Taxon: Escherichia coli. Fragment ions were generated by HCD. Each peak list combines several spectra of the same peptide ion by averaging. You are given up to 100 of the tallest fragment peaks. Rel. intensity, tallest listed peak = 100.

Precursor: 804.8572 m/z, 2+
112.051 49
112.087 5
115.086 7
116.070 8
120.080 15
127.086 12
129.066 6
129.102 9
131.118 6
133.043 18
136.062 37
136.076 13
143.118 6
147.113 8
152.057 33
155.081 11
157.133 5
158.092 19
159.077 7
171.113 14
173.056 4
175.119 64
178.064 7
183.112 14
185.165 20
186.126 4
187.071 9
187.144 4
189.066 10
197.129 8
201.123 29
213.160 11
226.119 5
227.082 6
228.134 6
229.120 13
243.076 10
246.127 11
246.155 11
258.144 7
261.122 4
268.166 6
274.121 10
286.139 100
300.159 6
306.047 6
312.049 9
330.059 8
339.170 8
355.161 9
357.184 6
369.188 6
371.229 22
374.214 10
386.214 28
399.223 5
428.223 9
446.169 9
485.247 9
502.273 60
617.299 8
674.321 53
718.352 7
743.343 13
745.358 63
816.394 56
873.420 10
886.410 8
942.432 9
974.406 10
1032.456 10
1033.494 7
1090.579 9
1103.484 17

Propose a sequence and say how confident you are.
IGDLC(+57.02)W(+47.98)AAGDQQAR
Est. probability: 99%
Lower-ranked matches: nothing close

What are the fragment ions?
mz,ion
112.087,R-NH3 immonium
129.066,int AG
133.043,C(cam) immonium
143.118,a(2)
158.092,y(1)-NH3
171.113,b(2)
173.056,int GD
175.119,y(1)
201.123,int DL-CO
229.120,int DL
246.127,int LC(+57.02)-CO
246.155,y(2)
258.144,a(3)
274.121,int LC(+57.02)
286.139,b(3)
357.184,y(3)-NH3
371.229,a(4)
374.214,y(3)
399.223,b(4)
446.169,int GDLC(+57.02)
485.247,y(4)-NH3
502.273,y(4)
617.299,y(5)
674.321,y(6)
745.358,y(7)
816.394,y(8)
974.406,b(9)-H2O
1032.456,y(9)-H2O